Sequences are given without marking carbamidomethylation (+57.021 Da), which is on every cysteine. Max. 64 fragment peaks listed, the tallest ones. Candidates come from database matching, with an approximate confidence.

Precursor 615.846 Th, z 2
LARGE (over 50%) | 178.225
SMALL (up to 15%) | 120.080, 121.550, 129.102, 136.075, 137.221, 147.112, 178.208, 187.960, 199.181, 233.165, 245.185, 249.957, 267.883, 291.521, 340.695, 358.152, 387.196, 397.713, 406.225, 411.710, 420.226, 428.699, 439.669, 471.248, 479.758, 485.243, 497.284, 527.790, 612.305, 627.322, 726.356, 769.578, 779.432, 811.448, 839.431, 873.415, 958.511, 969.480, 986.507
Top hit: RKPDDNLFLL (very high)
Modifications: none | Calculated monoisotopic mass: 1229.6768 Da | Share of listed intensity explained: 28% | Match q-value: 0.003 | Measured neutral mass: 1229.677 Da | Stretches of unproven order: R1-D4
What each peak is:
120.080 → imm. F
245.185 → y2
411.710 → b7-NH3++
420.226 → b7++
485.243 → b8-NH3++
497.284 → b4
612.305 → b5
726.356 → b6
811.448 → a7
839.431 → b7
958.511 → a8
969.480 → b8-NH3
986.507 → b8

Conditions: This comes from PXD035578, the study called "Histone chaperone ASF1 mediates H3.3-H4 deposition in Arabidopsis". Biological source: Arabidopsis thaliana. The sample: strain: Col-0; method: IP-MS, 140 min gradient, Orbitrap. For digestion, trypsin was used. Peptides were fragmented with HCD.